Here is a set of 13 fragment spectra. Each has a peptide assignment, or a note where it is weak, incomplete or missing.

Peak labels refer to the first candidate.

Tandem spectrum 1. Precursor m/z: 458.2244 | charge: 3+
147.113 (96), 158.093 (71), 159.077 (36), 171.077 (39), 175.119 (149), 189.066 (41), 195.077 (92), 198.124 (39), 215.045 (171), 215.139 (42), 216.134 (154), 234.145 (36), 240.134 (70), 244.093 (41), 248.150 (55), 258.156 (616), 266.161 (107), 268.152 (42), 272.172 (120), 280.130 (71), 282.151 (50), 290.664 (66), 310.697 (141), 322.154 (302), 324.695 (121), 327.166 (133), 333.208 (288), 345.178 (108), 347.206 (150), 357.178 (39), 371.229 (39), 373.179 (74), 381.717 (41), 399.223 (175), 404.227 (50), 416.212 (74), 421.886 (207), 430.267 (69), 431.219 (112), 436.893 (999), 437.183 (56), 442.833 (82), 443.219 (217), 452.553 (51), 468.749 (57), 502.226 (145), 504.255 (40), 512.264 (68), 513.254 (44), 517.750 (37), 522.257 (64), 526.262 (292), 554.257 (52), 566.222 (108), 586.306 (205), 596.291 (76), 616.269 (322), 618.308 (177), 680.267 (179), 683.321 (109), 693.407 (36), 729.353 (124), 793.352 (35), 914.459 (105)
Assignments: 175.119 y1 +R; 322.154 y2 +M[Oxidation]; 437.183 y3 +D; 566.222 y4 +E; 680.267 y5 +N; 793.352 y6 +I; 554.257 y8++ +EK[Carbamidomethyl]; 618.308 y9++ +K; 266.161 b2 +HK; 290.664 b4++ +EK[Carbamidomethyl]; 693.407 b5 +I; 347.206 b5++; 404.227 b6++ +N; 468.749 b7++ +E; 526.262 b8++ +D; 158.093 y1-NH3; 258.156 y2-CH4SO; 502.226 y4-CH4SO; 616.269 y5-CH4SO; 729.353 y6-CH4SO; 522.257 y8-CH4SO++; 586.306 y9-CH4SO++; 248.150 b2-H2O; 282.151 b4-NH3++; 517.750 b8-NH3++; 436.893 prec-CH4SO+++; 452.553 prec-NH3+++; 357.178 internal INE
Putative peptide: HKEK[Carbamidomethyl]INEDM[Oxidation]R
Confidence in the match: 65%
Lower-ranked matches: HKE[Carbamidomethyl]KINEDM[Oxidation]R, 10%
Positional isomers that this scan does not fully resolve.

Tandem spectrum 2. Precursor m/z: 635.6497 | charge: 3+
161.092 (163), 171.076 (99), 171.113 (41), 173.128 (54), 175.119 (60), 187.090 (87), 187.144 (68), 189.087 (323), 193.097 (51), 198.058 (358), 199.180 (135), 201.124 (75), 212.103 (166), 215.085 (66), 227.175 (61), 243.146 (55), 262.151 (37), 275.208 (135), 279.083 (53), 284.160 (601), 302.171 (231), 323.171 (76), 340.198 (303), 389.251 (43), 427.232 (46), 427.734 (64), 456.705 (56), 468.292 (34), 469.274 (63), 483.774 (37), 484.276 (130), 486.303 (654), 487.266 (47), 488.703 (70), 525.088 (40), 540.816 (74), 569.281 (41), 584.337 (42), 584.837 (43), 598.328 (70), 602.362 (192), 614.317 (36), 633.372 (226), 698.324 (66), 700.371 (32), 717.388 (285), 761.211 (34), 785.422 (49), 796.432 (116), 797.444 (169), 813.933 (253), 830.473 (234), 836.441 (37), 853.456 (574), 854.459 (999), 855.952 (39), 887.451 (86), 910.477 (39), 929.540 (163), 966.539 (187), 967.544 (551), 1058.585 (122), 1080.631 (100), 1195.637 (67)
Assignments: 175.119 y1 +R; 262.151 y2 +S; 602.362 y5 +NLI; 717.388 y6 +N[Deamidated]; 830.473 y7 +L; 929.540 y8 +V; 1058.585 y9 +E; 1195.637 y10 +H; 598.328 y10++; 700.371 y12++ +GF; 785.422 y14++ +GL; 813.933 y15++ +G; 887.451 y16++ +M[Oxidation]; 279.083 b2 +MM[Oxidation]; 488.703 b9++; 215.085 b2-CH4SO; 614.317 prec-CH4SO+++
Putative peptide: MM[Oxidation]GGLGFHEVLN[Deamidated]NLISR
Confidence in the match: 98%

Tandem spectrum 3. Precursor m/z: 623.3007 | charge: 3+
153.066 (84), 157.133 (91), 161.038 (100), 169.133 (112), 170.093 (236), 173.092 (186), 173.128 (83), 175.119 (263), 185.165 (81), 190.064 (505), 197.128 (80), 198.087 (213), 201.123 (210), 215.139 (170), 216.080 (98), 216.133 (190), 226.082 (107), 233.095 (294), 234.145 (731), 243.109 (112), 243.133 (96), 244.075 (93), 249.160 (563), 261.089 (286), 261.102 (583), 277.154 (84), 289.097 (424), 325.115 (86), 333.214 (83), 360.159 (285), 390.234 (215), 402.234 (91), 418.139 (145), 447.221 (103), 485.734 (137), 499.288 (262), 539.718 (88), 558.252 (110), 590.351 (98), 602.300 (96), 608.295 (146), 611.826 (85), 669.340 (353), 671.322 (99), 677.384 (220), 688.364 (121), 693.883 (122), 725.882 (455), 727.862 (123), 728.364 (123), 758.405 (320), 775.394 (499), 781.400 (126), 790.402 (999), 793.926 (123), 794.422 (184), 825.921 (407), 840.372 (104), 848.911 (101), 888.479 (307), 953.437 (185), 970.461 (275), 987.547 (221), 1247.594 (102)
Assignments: 234.145 y2 +SK; 333.214 y3 +V; 390.234 y4 +G; 590.351 y6 +SL; 677.384 y7 +S; 611.826 y11++; 669.340 y12++ +D; 725.882 y13++ +I; 790.402 y14++ +E; 825.921 y15++ +A; 289.097 b2 +[Carbamidomethyl]-C[Carbamidomethyl]A; 418.139 b3 +E; 539.718 b8++; 216.133 y2-H2O; 693.883 y13-CH4SO++; 758.405 y14-CH4SO++; 781.400 y14-H2O++; 793.926 y15-CH4SO++; 190.064 a1; 261.102 a2; 173.128 internal IS-CO; 201.123 internal IS; 215.139 internal EI-CO; 243.133 internal EI; 794.422 y15-CH4SO++ iso1
Putative peptide: [Carbamidomethyl]-C[Carbamidomethyl]AEIDREM[Oxidation]ISSLGVSK
Confidence in the match: 75%

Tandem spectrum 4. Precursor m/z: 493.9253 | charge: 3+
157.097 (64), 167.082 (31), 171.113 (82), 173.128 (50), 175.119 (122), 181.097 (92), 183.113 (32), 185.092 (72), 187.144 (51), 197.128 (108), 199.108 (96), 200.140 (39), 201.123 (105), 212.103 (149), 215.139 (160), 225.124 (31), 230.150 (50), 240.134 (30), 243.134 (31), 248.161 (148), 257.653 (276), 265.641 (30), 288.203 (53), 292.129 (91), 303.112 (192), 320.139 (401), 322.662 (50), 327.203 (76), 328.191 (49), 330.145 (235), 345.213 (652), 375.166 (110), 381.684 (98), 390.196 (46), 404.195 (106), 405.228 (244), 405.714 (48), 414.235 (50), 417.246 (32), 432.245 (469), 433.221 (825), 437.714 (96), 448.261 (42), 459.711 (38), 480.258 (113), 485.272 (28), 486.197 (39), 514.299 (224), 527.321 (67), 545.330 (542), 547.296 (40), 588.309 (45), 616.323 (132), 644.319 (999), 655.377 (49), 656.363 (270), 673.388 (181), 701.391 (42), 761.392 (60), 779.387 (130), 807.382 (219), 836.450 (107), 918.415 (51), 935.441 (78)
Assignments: 248.161 y2 +TK; 345.213 y3 +P; 432.245 y4 +S; 545.330 y5 +L; 673.388 y6 +Q; 836.450 y7 +Y; 320.139 b2 +M[Dioxidation]R; 433.221 b3 +I; 265.641 b4++ +P; 644.319 b5 +N; 322.662 b5++; 807.382 b6 +Y; 404.195 b6++; 935.441 b7 +Q; 230.150 y2-H2O; 327.203 y3-H2O; 414.235 y4-H2O; 527.321 y5-H2O; 655.377 y6-H2O; 656.363 y6-NH3; 303.112 b2-NH3; 918.415 b7-NH3; 459.711 b7-NH3++; 405.228 a3; 616.323 a5; 779.387 a6; 157.097 internal SP-CO; 167.082 internal SP-H2O; 171.113 internal PT-CO; 173.128 internal LS-CO; 181.097 internal PT-H2O; 183.113 internal LS-H2O; 185.092 internal SP; 199.108 internal PT; 201.123 internal LS; 212.103 internal PN; 292.129 internal YQ; 375.166 internal PNY
Putative peptide: M[Dioxidation]RIPNYQLSPTK
Confidence in the match: 85%

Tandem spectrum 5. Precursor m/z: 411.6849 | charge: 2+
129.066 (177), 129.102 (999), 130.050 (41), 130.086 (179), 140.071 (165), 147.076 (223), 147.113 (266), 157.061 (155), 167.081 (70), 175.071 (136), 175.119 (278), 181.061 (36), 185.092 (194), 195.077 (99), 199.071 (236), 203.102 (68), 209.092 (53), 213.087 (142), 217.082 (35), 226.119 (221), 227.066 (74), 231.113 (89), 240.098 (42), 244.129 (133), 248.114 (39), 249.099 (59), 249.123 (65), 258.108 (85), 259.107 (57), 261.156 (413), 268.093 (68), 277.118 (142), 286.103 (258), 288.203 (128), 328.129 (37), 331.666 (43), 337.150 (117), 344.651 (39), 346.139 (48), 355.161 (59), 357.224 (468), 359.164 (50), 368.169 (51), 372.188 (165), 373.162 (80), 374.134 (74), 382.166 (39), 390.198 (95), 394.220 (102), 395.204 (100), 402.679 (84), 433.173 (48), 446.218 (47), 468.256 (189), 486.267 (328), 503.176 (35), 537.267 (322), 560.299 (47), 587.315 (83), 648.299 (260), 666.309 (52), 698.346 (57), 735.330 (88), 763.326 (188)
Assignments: 147.113 y1 +K; 261.156 y2 +N; 390.198 y3 +E; 537.267 y4 +F; 666.309 y5 +E; 735.330 y6 +S[Dehydrated]; 368.169 y6++; 157.061 b2 +SS[Dehydrated]; 286.103 b3 +E; 433.173 b4 +F; 129.102 y1-H2O; 130.086 y1-NH3; 244.129 y2-NH3; 372.188 y3-H2O; 648.299 y5-H2O; 359.164 y6-H2O++; 268.093 b3-H2O; 129.066 a2; 258.108 a3; 402.679 prec-H2O++; 328.129 internal S[Dehydrated]EF-H2O; 346.139 internal S[Dehydrated]EF
Putative peptide: SS[Dehydrated]EFENK
Confidence in the match: 50%
Lower-ranked matches: SSE[Dehydrated]FENK, 35%; S[Dehydrated]SEFENK, 5%
Positional isomers that this scan does not fully resolve.

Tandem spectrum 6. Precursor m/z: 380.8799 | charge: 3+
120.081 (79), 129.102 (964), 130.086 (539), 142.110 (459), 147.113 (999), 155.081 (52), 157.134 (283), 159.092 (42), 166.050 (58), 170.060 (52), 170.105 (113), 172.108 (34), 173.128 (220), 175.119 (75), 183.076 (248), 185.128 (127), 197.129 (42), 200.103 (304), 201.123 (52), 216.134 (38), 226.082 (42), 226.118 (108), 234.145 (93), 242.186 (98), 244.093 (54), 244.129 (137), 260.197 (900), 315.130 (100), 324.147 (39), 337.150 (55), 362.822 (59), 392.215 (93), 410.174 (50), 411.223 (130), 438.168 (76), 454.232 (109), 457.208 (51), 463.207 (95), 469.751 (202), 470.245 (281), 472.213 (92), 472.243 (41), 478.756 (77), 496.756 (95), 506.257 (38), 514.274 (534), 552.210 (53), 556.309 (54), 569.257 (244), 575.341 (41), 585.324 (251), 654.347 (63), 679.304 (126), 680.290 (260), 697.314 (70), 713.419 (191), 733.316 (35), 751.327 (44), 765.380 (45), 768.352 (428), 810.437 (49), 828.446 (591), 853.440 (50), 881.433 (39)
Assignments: 147.113 y1 +K; 260.197 y2 +I; 472.243 y4 +N[Ammonia-loss]D; 585.324 y5 +L; 713.419 y6 +K; 828.446 y7 +D; 478.756 y8++ +Q; 514.274 y9++ +A; 185.128 b2 +IA; 556.309 b5 +QDK; 881.433 b8 +LN[Ammonia-loss]D; 129.102 y1-H2O; 130.086 y1-NH3; 242.186 y2-H2O; 454.232 y4-H2O; 810.437 y7-H2O; 469.751 y8-H2O++; 470.245 y8-NH3++; 157.134 a2; 853.440 a8; 172.108 internal AQ-CO; 200.103 internal AQ; 216.134 internal DK-CO; 244.093 internal QD; 244.129 internal DK; 315.130 internal AQD
Putative peptide: IAQDKLN[Ammonia-loss]DIK
Confidence in the match: 75%

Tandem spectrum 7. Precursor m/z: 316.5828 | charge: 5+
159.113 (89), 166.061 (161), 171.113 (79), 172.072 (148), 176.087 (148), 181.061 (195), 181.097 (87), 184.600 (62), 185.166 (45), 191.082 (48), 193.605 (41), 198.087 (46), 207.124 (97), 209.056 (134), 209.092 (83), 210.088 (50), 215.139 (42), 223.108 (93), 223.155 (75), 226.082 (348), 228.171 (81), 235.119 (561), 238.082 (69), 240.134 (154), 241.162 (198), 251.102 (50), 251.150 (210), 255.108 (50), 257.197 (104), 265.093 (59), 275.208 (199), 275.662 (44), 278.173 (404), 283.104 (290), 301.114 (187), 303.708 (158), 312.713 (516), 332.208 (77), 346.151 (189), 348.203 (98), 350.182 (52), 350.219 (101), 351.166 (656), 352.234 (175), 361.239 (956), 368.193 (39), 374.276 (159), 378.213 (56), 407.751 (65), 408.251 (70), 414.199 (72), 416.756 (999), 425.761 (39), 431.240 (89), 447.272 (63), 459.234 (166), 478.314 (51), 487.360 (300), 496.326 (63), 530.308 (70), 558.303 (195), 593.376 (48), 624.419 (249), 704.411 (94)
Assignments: 275.208 y2 +KK; 374.276 y3 +V; 487.360 y4 +L; 624.419 y5 +H; 312.713 y5++; 361.239 y6++ +P; 241.162 y6+++; 425.761 y7++ +E; 257.197 y2-H2O; 416.756 y7-H2O++; 159.113 a2; 348.203 internal PHL; 350.219 internal HLV; 447.272 internal PHLV; 478.314 internal HLVK
Putative peptide: SVKEN[Deamidated]GLEPHLVKK
Confidence in the match: 70%

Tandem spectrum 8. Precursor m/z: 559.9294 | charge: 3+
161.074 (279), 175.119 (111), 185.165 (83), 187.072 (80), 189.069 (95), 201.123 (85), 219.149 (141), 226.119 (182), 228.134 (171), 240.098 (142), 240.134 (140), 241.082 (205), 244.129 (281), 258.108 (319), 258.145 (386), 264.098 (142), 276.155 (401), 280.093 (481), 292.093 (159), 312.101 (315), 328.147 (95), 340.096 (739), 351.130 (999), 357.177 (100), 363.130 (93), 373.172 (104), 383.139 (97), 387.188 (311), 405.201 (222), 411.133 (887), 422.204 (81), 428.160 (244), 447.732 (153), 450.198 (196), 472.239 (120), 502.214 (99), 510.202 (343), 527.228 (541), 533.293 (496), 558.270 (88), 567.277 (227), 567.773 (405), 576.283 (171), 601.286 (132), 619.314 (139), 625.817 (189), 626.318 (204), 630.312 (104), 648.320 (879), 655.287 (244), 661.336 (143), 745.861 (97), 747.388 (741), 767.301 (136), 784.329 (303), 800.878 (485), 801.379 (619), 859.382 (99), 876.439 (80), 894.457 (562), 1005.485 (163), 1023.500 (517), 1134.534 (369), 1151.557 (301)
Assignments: 276.155 y2 +EK; 405.201 y3 +E; 533.293 y4 +K; 648.320 y5 +D; 747.388 y6 +V; 894.457 y7 +F; 447.732 y7++; 1023.500 y8 +E; 1151.557 y9 +Q; 576.283 y9++; 625.817 y10++ +V; 661.336 y11++ +A; 189.069 b2 +GM; 428.160 b5 +GE[Dehydrated]A; 527.228 b6 +V; 655.287 b7 +Q; 784.329 b8 +E; 258.145 y2-H2O; 387.188 y3-H2O; 630.312 y5-H2O; 876.439 y7-H2O; 1005.485 y8-H2O; 1134.534 y9-NH3; 567.277 y9-H2O++; 567.773 y9-NH3++; 767.301 b8-NH3; 161.074 a2; 228.134 internal VQ; 240.098 internal GE[Dehydrated]A; 244.129 internal DK; 258.108 internal QE; 357.177 internal VQE; 373.172 internal DKE; 472.239 internal VDKE; 502.214 internal DKEE; 626.318 y10++ iso1
Putative peptide: GMGE[Dehydrated]AVQEFVDKEEK
Confidence in the match: 85%

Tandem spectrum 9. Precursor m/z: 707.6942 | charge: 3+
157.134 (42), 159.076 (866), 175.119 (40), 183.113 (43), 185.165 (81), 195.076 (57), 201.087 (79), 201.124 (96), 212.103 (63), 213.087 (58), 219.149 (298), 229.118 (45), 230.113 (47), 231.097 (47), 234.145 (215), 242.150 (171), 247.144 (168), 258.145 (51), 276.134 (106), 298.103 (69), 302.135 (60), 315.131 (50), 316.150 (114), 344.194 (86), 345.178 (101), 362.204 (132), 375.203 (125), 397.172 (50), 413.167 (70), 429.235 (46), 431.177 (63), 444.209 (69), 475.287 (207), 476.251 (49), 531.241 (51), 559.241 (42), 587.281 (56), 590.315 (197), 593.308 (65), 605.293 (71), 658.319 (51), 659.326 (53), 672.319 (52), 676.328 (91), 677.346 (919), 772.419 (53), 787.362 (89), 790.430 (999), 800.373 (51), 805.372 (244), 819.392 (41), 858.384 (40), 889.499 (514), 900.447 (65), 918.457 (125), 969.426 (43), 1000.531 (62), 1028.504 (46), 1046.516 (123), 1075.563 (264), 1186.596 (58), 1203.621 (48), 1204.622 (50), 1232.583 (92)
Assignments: 234.145 y2 +SK; 362.204 y3 +Q; 475.287 y4 +L; 590.315 y5 +D; 677.346 y6 +S; 790.430 y7 +I; 889.499 y8 +V; 1075.563 y9 +E[Carbamidomethyl]; 1203.621 y10 +Q; 247.144 b2 +VF; 375.203 b3 +Q; 476.251 b4 +T; 605.293 b5 +E; 676.328 b6 +A; 805.372 b7 +E; 918.457 b8 +L; 1046.516 b9 +Q; 1232.583 b10 +E[Carbamidomethyl]; 344.194 y3-H2O; 345.178 y3-NH3; 772.419 y7-H2O; 1186.596 y10-NH3; 593.308 y10-H2O++; 587.281 b5-H2O; 658.319 b6-H2O; 787.362 b7-H2O; 900.447 b8-H2O; 1028.504 b9-H2O; 219.149 a2; 183.113 internal IS-H2O; 201.087 internal EA; 201.124 internal IS; 212.103 internal QT-H2O; 213.087 internal TE-H2O; 229.118 internal DL; 230.113 internal QT; 231.097 internal TE; 242.150 internal LQ; 276.134 internal FQ; 302.135 internal TEA; 315.131 internal QE[Carbamidomethyl]; 316.150 internal ISD; 429.235 internal ISDL; 431.177 internal TEAE; 444.209 internal SDLQ; 1204.622 y10 iso1
Putative peptide: VFQTEAELQE[Carbamidomethyl]VISDLQSK
Confidence in the match: 90%

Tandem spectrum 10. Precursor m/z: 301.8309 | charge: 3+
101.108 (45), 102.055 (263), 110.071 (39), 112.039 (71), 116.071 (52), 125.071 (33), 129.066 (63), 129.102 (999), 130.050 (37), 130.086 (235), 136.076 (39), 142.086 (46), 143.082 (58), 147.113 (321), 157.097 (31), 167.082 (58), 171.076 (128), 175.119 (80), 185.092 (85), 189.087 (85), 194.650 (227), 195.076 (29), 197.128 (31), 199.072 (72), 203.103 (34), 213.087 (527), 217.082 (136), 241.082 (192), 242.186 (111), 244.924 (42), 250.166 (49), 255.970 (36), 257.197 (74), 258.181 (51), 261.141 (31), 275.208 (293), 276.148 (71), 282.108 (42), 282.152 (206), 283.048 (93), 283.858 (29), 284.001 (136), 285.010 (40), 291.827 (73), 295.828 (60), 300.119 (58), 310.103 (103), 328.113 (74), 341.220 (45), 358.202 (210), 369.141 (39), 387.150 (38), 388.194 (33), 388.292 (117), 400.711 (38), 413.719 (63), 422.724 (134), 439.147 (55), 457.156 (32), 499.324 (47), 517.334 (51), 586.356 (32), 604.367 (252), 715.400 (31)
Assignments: 147.113 y1 +K; 275.208 y2 +K; 388.292 y3 +L; 194.650 y3++; 517.334 y4 +E; 604.367 y5 +S; 715.400 y6 +E[Dehydrated]; 358.202 y6++; 189.087 b2 +ST; 300.119 b3 +E[Dehydrated]; 387.150 b4 +S; 129.102 y1-H2O; 130.086 y1-NH3; 257.197 y2-H2O; 258.181 y2-NH3; 499.324 y4-H2O; 250.166 y4-H2O++; 586.356 y5-H2O; 171.076 b2-H2O; 282.108 b3-H2O; 369.141 b4-H2O; 295.828 prec-H2O+++; 310.103 internal E[Dehydrated]SE-H2O; 328.113 internal E[Dehydrated]SE; 101.108 Imm-K; 102.055 Imm-E
Putative peptide: STE[Dehydrated]SELKK
Confidence in the match: 85%

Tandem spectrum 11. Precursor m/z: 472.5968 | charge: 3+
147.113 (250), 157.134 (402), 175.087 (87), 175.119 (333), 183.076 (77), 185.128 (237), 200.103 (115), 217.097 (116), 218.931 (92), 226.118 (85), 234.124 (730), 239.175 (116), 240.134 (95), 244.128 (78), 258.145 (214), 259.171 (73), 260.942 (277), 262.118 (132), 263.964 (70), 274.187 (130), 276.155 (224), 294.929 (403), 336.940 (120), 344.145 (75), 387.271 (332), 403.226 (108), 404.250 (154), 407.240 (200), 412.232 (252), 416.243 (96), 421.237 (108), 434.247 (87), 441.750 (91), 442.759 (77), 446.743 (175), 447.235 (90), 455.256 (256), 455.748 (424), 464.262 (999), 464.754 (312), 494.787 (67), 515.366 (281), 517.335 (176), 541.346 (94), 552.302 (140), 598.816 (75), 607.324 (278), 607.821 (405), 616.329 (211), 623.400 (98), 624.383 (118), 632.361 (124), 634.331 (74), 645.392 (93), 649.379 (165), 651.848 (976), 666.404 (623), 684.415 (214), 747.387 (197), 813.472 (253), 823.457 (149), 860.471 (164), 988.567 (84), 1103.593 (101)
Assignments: 147.113 y1 +K; 276.155 y2 +E; 404.250 y3 +K; 517.335 y4 +I; 259.171 y4++; 632.361 y5 +D; 747.387 y6 +N[Deamidated]; 860.471 y7 +L; 988.567 y8 +K; 494.787 y8++; 1103.593 y9 +D; 552.302 y9++; 616.329 y10++ +Q; 651.848 y11++ +A; 185.128 b2 +IA; 258.145 y2-H2O; 607.324 y10-H2O++; 607.821 y10-NH3++; 157.134 a2; 344.145 internal LN[Deamidated]D
Putative peptide: IAQDKLN[Deamidated]DIKEK
Confidence in the match: 99%

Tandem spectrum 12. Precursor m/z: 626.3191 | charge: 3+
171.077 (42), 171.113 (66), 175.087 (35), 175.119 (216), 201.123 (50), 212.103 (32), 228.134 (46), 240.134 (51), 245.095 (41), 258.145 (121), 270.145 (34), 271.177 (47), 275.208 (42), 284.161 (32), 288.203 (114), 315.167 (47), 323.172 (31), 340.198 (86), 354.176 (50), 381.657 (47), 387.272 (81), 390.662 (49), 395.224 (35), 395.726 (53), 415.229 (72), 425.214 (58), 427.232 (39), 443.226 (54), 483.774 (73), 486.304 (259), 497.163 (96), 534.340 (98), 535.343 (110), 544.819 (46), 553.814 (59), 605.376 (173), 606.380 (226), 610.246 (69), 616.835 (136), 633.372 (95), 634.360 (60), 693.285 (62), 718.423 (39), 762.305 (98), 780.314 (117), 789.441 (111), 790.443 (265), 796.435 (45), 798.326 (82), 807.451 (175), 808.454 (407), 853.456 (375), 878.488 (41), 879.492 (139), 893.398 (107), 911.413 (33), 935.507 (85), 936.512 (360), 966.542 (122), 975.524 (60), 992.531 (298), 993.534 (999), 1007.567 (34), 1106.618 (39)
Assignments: 275.208 y2 +KK; 486.304 y4 +PN; 633.372 y5 +F; 796.435 y6 +Y; 853.456 y7 +G; 427.232 y7++; 966.542 y8 +L; 483.774 y8++; 634.360 y11++ +TSL; 497.163 b4; 610.246 b5 +L; 798.326 b7 +TS; 911.413 b8 +L; 693.285 b6-H2O; 780.314 b7-H2O; 390.662 b7-H2O++; 893.398 b8-H2O; 340.198 internal PNK
Putative peptide: [Formyl]-HSDELTSLLGYFPNKK
Confidence in the match: 40%
Lower-ranked matches: HS[Formyl]DELTSLLGYFPNKK, 30%
Positional isomers that this scan does not fully resolve.

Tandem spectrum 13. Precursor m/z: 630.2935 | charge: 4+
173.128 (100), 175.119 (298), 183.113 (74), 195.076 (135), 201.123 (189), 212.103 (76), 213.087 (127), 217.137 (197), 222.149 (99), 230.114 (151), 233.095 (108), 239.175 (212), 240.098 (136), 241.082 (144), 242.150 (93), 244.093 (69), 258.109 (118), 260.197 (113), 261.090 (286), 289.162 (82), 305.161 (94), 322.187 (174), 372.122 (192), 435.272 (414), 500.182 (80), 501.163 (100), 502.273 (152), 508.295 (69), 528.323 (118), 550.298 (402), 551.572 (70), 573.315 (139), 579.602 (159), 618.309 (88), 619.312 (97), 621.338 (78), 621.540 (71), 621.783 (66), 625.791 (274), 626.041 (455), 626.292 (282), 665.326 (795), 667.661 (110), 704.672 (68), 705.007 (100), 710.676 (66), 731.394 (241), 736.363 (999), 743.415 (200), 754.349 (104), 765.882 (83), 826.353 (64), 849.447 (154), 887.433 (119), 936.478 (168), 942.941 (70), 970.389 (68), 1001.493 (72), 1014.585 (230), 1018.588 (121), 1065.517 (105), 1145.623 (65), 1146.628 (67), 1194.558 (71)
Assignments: 175.119 y1 +R; 322.187 y2 +F; 435.272 y3 +L; 550.298 y4 +D; 665.326 y5 +D; 736.363 y6 +A; 849.447 y7 +L; 936.478 y8 +S; 1065.517 y9 +E; 1194.558 y10 +E; 765.882 y13++ +HAK; 667.661 y17+++; 710.676 y18+++ +E; 754.349 y19+++ +M; 258.109 b2 +QE; 305.161 y2-NH3; 942.941 y16-NH3++; 240.098 b2-H2O; 241.082 b2-NH3; 372.122 b3-NH3; 500.182 b4-H2O; 501.163 b4-NH3; 970.389 b8-H2O; 826.353 b14-H2O++; 230.114 a2; 625.791 prec-H2O++++; 626.041 prec-NH3++++; 173.128 internal SL-CO; 183.113 internal SL-H2O; 201.123 internal SL; 233.095 internal EM-CO; 244.093 internal QN[Deamidated]; 261.090 internal EM; 626.292 prec-NH3++++ iso1
Putative peptide: QEMEVQN[Deamidated]QHAKEESLADDLFR
Confidence in the match: 60%
Lower-ranked matches: QEMEVQNQ[Deamidated]HAKEESLADDLFR, 30%; QEMEVQ[Deamidated]NQHAKEESLADDLFR, 10%
Positional isomers that this scan does not fully resolve.

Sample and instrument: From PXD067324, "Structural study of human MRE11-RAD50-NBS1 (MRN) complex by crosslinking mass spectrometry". Sample from Homo sapiens. Crosslinking mass spectrometry of purified recombinant human MRE11-RAD50-NBS1 (MRN) complex bound to DNA in the presence of ATM, to support cryo-EM structural models of DNA end sensing. One crosslinked gel sample was injected twice with two stepped collision energy settings. Digested with trypsin. The instrument was Orbitrap Exploris 480. Fragments with a clear isotope pattern were recalculated as singly charged ions.